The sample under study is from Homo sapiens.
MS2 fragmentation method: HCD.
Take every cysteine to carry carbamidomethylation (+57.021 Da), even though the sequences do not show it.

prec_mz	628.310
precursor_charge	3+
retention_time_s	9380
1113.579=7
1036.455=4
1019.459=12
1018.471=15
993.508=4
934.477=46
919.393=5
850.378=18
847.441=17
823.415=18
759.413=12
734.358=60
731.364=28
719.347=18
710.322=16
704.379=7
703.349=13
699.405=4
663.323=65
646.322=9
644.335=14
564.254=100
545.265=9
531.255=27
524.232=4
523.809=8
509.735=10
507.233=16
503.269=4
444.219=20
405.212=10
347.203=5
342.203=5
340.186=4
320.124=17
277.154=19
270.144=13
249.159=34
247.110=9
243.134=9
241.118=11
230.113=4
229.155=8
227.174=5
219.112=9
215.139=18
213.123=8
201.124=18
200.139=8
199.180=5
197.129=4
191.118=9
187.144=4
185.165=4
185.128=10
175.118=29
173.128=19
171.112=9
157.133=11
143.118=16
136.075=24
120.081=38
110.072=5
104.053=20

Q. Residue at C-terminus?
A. Arginine, symbol R.

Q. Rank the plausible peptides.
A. YIAEQNMVSIAVGCATR
Estimated confidence: 99%

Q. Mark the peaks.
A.
imm M	104.05
imm Y	136.08
internal AV-CO	143.12
internal IA-CO	157.13
internal AV	171.11
internal SI-CO	173.13
y1	175.12
internal IA	185.13
internal SI	201.12
a2	249.16
b2	277.15
y3	347.20
y4	507.23
y5	564.25
y6	663.32
y7	734.36
y8	847.44
b7	850.38
y9	934.48
b9-H2O	1018.47